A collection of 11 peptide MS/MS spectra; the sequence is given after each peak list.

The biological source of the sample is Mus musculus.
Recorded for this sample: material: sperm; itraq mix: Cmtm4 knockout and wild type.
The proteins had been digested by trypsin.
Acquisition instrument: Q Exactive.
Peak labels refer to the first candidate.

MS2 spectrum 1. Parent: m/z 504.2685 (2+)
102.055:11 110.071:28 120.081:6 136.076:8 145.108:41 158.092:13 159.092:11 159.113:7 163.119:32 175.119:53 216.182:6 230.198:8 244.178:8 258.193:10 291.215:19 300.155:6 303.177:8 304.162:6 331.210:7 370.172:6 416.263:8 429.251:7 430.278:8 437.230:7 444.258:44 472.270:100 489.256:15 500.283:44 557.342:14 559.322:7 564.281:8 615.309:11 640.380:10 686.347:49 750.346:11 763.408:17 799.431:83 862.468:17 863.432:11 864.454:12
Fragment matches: 175.12 y1 +R; 304.16 y2 +E; 564.28 y4 +LM(ox); 750.35 y6 +AD; 258.19 b1 +(itraq4)-L; 444.26 b3 +AD; 557.34 b4 +L; 158.09 y1-NH3; 500.28 y4-CH4SO; 615.31 y5-CH4SO; 686.35 y6-CH4SO; 640.38 b5-CH4SO; 230.20 a1; 416.26 a3; 472.27 precursor-CH4SO²⁺; 300.16 ADL internal; 102.06 immonium E; 145.11 whole tag
Proposed sequence: (itraq4)-LADLM(ox)ER
Certainty: 99%
Alternatives: none close
Mass error: -1.5 ppm | Bond coverage: 5 of 6

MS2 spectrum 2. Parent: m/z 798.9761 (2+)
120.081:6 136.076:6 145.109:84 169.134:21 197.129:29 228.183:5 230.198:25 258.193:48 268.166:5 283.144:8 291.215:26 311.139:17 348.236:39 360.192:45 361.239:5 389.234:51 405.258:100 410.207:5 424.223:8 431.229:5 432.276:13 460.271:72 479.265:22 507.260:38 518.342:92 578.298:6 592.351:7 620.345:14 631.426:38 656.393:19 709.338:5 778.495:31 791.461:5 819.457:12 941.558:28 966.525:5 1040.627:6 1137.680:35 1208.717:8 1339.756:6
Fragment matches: 291.22 y1 +K(itraq4); 348.24 y2 +G; 405.26 y3 +G; 518.34 y4 +L; 631.43 y5 +I; 778.50 y6 +F; 941.56 y7 +Y; 1040.63 y8 +V; 1137.68 y9 +P; 1208.72 y10 +A; 1339.76 y11 +M; 258.19 b1 +(itraq4)-I; 389.23 b2 +M; 460.27 b3 +A; 656.39 b5 +PV; 819.46 b6 +Y; 966.53 b7 +F; 230.20 a1; 361.24 a2; 432.28 a3; 791.46 a6; 169.13 PV-CO internal; 197.13 PV internal; 268.17 APV internal; 283.14 YF-CO internal; 311.14 YF internal; 360.19 PVY internal; 410.21 VYF internal; 424.22 YFI internal; 431.23 APVY internal; 507.26 PVYF internal; 620.35 PVYFI internal; 120.08 immonium F; 136.08 immonium Y; 145.11 whole tag
Proposed sequence: (itraq4)-IMAPVYFILGGK(itraq4)
Certainty: 99%
Alternatives: none close
Mass error: +1.5 ppm | Bond coverage: 11 of 11

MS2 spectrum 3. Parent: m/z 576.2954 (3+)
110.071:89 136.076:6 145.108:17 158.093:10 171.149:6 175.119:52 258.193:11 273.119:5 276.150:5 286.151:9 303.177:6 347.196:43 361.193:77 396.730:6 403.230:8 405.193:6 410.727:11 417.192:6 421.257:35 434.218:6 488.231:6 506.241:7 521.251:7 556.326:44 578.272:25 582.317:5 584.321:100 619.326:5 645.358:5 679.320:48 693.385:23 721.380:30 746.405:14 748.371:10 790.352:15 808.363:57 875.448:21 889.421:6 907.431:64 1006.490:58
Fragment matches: 175.12 y1 +R; 303.18 y3 +GA; 434.22 y4 +M; 521.25 y5 +S; 578.27 y6 +G; 679.32 y7 +T; 808.36 y8 +E; 907.43 y9 +V; 1006.49 y10 +V; 258.19 b1 +(itraq4)-I; 421.26 b2 +Y; 584.32 b3 +Y; 721.38 b4 +H; 361.19 b4²⁺; 410.73 b5²⁺ +V; 158.09 y1-NH3; 286.15 y3-NH3; 417.19 y4-NH3; 790.35 y8-H2O; 889.42 y9-H2O; 556.33 a3; 693.39 a4; 110.07 immonium H; 136.08 immonium Y; 145.11 whole tag
Proposed sequence: (itraq4)-IYYHVVETGSMGAR
Certainty: 99%
Alternatives: none close
Mass error: +0.8 ppm | Bond coverage: 12 of 13

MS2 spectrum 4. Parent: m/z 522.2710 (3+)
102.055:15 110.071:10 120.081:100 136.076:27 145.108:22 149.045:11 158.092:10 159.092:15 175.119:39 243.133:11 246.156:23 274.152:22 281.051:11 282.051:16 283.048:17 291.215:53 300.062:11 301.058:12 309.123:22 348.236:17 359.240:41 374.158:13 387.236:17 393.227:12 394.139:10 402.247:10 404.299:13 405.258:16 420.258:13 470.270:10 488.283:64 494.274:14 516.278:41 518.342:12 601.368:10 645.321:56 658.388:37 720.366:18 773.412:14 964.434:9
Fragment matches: 175.12 y1 +R; 359.24 y3 +AL; 488.28 y4 +E; 601.37 y5 +L; 658.39 y6 +G; 773.41 y7 +D; 274.15 b1 +(itraq4)-E; 387.24 b2 +I; 516.28 b3 +E; 645.32 b4 +E; 964.43 b7 +FDG; 158.09 y1-NH3; 470.27 y4-H2O; 246.16 a1; 243.13 IE internal; 102.06 immonium E; 120.08 immonium F; 145.11 whole tag
Proposed sequence: (itraq4)-EIEEFDGLEALR
Certainty: 99%
Alternatives: none close
Mass error: +0.6 ppm | Bond coverage: 10 of 11

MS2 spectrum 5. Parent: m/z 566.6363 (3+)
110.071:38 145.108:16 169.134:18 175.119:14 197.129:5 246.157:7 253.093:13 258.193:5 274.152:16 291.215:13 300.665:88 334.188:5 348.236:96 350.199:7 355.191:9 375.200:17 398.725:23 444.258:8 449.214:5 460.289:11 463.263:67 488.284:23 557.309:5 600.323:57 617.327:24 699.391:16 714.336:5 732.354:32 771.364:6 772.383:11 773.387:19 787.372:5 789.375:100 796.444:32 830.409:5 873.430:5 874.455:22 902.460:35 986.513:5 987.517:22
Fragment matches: 291.22 y1 +K(itraq4); 348.24 y2 +G; 463.26 y3 +D; 600.32 y4 +H; 300.67 y4²⁺; 699.39 y5 +V; 350.20 y5²⁺; 796.44 y6 +P; 398.73 y6²⁺; 274.15 b1 +(itraq4)-E; 375.20 b2 +T; 488.28 b3 +L; 617.33 b4 +E; 732.35 b5 +D; 789.38 b6 +G; 902.46 b7 +L; 714.34 b5-H2O; 771.36 b6-H2O; 246.16 a1; 460.29 a3; 169.13 PV-CO internal; 197.13 PV internal; 253.09 HD internal; 334.19 PVH internal; 449.21 PVHD internal; 110.07 immonium H; 145.11 whole tag
Proposed sequence: (itraq4)-ETLEDGLPVHDGK(itraq4)
Certainty: 99%
Alternatives: none close
Mass error: -0.3 ppm | Bond coverage: 12 of 12

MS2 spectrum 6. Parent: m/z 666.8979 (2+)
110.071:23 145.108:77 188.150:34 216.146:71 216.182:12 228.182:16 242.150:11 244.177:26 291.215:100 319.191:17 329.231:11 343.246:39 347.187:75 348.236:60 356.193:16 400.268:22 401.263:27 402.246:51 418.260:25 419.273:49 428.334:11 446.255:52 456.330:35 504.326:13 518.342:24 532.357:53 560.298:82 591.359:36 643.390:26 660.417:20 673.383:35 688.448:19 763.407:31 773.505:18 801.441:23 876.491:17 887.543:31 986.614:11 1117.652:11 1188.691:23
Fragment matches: 291.22 y1 +K(itraq4); 419.27 y2 +Q; 532.36 y3 +I; 660.42 y4 +Q; 773.51 y5 +L; 887.54 y6 +N; 986.61 y7 +V; 1117.65 y8 +M; 216.15 b1 +(itraq4)-A; 347.19 b2 +M; 446.26 b3 +V; 560.30 b4 +N; 673.38 b5 +L; 801.44 b6 +Q; 401.26 y2-H2O; 402.25 y2-NH3; 643.39 y4-NH3; 188.15 a1; 319.19 a2; 418.26 a3; 242.15 LQ internal; 356.19 NLQ internal; 145.11 whole tag
Proposed sequence: (itraq4)-AMVNLQIQK(itraq4)
Certainty: 99%
Alternatives: none close
Mass error: -2.0 ppm | Bond coverage: 8 of 8

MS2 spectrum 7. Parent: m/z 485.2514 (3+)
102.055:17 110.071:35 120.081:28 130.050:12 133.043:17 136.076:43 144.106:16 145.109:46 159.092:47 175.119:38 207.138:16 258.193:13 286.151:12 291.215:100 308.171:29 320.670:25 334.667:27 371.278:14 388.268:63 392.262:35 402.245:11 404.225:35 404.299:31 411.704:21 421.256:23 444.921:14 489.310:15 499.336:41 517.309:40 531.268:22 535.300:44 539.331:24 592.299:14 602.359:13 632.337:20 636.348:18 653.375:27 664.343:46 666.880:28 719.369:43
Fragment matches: 175.12 y1 +R; 404.23 y3 +TQ; 517.31 y4 +L; 632.34 y5 +D; 719.37 y6 +S; 308.17 b1 +(itraq4)-Y; 421.26 b2 +I; 535.30 b3 +N; 664.34 b4 +E; 286.15 y2-NH3; 636.35 a4; 102.06 immonium E; 136.08 immonium Y; 145.11 whole tag
Proposed sequence: (itraq4)-YINEASDLTQR
Certainty: 99%
Alternatives: none close
Mass error: -0.5 ppm | Bond coverage: 9 of 10

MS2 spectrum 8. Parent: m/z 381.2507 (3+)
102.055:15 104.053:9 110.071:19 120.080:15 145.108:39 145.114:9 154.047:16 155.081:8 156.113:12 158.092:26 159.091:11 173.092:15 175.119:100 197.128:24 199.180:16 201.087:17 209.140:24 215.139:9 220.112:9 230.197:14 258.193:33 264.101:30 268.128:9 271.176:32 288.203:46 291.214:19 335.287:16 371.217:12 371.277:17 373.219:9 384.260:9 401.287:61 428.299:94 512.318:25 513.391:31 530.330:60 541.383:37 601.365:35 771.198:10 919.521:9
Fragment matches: 175.12 y1 +R; 288.20 y2 +L; 401.29 y3 +L; 530.33 y4 +E; 601.37 y5 +A; 258.19 b1 +(itraq4)-L; 371.28 b2 +L; 428.30 b3 +G; 541.38 b4 +L; 158.09 y1-NH3; 271.18 y2-NH3; 384.26 y3-NH3; 512.32 y4-H2O; 230.20 a1; 513.39 a4; 173.09 AE-CO internal; 201.09 AE internal; 102.06 immonium E; 145.11 whole tag
Proposed sequence: (itraq4)-LLGLAELLR
Certainty: 99%
Alternatives: none close
Mass error: -4.3 ppm | Bond coverage: 8 of 8

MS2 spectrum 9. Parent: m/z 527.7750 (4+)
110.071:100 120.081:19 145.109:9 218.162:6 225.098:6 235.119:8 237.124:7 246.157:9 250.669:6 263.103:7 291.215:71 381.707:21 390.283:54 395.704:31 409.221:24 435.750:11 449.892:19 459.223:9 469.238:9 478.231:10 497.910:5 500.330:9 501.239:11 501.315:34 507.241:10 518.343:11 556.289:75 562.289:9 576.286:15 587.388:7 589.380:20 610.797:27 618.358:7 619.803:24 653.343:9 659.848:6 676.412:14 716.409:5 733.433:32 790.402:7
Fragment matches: 291.22 y1 +K(itraq4); 390.28 y2 +V; 518.34 y3 +Q; 589.38 y4 +A; 676.41 y5 +S; 733.43 y6 +G; 435.75 y7²⁺ +H; 659.85 y11²⁺; 246.16 b1 +(itraq4)-T; 409.22 b2 +Y; 556.29 b3 +F; 653.34 b4 +P; 790.40 b5 +H; 395.70 b5²⁺; 469.24 b6²⁺ +F; 576.29 b8²⁺ +DV; 619.80 b9²⁺ +S; 459.22 b10³⁺ +H; 478.23 b11³⁺ +G; 507.24 b12³⁺ +S; 500.33 y3-H2O; 501.32 y3-NH3; 716.41 y6-NH3; 610.80 b9-H2O²⁺; 218.16 a1; 225.10 SH internal; 235.12 PH internal; 263.10 FD internal; 110.07 immonium H; 120.08 immonium F; 145.11 whole tag
Proposed sequence: (itraq4)-TYFPHFDVSHGSAQVK(itraq4)
Certainty: 99%
Alternatives: none close
Mass error: -1.0 ppm | Bond coverage: 14 of 15

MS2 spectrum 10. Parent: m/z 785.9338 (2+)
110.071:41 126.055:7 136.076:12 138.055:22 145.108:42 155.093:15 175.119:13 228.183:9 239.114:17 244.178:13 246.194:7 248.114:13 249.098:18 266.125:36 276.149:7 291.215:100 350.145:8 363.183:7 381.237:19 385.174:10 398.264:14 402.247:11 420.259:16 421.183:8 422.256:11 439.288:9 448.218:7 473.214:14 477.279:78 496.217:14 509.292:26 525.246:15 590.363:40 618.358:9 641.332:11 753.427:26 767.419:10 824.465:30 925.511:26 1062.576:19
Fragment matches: 291.22 y1 +K(itraq4); 420.26 y2 +E; 477.28 y3 +G; 590.36 y4 +I; 753.43 y5 +Y; 824.47 y6 +A; 925.51 y7 +T; 1062.58 y8 +H; 244.18 b1 +(itraq4)-V; 381.24 b2 +H; 509.29 b3 +Q; 402.25 y2-H2O; 239.11 HT internal; 266.13 HQ internal; 473.21 HTAY internal; 110.07 immonium H; 136.08 immonium Y; 145.11 whole tag
Proposed sequence: (itraq4)-VHQHTAYIGEK(itraq4)
Certainty: 99%
Alternatives: none close
Mass error: +1.5 ppm | Bond coverage: 10 of 10

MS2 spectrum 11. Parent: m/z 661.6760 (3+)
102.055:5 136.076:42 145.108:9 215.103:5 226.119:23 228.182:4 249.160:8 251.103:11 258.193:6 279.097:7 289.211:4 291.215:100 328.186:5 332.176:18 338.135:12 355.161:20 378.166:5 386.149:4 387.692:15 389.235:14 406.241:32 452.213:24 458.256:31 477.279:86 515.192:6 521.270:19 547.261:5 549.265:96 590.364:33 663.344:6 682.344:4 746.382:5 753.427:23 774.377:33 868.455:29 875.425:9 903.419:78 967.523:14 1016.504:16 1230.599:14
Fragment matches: 291.22 y1 +K(itraq4); 406.24 y2 +D; 477.28 y3 +A; 590.36 y4 +I; 753.43 y5 +Y; 868.46 y6 +D; 967.52 y7 +V; 258.19 b1 +(itraq4)-L; 389.24 b2 +M; 549.27 b3 +C(cam); 774.38 b5 +PQ; 903.42 b6 +E; 1016.50 b7 +I; 1230.60 b9 +VD; 521.27 a3; 746.38 a5; 875.43 a6; 215.10 VD internal; 226.12 PQ internal; 251.10 DY-CO internal; 279.10 DY internal; 328.19 IVD internal; 355.16 PQE internal; 378.17 VDY internal; 386.15 C(cam)PQ internal; 515.19 C(cam)PQE internal; 682.34 PQEIVD internal; 102.06 immonium E; 136.08 immonium Y; 145.11 whole tag
Proposed sequence: (itraq4)-LMC(cam)PQEIVDYIADK(itraq4)
Certainty: 99%
Alternatives: none close
Mass error: -1.8 ppm | Bond coverage: 12 of 13